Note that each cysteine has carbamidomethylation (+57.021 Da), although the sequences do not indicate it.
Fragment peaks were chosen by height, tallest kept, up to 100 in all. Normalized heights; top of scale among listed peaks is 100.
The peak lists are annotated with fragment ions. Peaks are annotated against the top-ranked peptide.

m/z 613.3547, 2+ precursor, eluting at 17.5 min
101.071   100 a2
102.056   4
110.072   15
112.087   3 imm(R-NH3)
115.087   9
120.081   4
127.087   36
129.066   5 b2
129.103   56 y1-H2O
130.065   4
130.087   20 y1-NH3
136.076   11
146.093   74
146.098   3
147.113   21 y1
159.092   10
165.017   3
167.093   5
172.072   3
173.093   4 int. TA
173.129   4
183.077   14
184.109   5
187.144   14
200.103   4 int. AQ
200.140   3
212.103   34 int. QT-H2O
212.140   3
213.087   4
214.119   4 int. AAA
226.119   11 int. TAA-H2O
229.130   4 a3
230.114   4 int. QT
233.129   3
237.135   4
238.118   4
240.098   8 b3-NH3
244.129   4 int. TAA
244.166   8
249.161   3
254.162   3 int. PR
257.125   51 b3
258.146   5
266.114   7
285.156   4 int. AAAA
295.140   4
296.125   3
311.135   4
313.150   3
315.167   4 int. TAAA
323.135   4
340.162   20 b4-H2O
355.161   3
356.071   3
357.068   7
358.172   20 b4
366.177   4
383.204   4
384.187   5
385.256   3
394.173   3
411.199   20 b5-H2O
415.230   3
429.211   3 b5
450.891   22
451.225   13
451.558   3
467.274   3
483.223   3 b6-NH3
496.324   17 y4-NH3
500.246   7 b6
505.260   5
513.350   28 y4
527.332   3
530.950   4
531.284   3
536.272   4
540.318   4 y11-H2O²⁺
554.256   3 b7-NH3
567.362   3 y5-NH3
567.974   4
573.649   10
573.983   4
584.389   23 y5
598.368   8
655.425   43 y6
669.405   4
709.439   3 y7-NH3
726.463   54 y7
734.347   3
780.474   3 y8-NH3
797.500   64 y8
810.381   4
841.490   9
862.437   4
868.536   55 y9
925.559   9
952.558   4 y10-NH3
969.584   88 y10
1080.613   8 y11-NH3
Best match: GAQTAAAAAPRIK [very high, 99%]
Elemental formula: C52H92N18O16
Precursor error: +0.8 ppm
Cleavages seen: 9 of 12
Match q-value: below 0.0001
Source protein: Succinate dehydrogenase [ubiquinone] iron-sulfur subunit, mitochondrial (Sdhb, Q9CQA3)
Organism: Mus musculus
Measured neutral mass: 1224.695 Da
Order taken from the database: G1-A2, P10-I12

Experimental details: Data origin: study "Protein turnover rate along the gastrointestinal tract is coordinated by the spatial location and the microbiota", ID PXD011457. The analysed material came from Mus musculus. Recorded for this sample: fraction: SAX fraction pH 11. Protein digestion was performed with trypsin. The peptide ions were fragmented by HCD.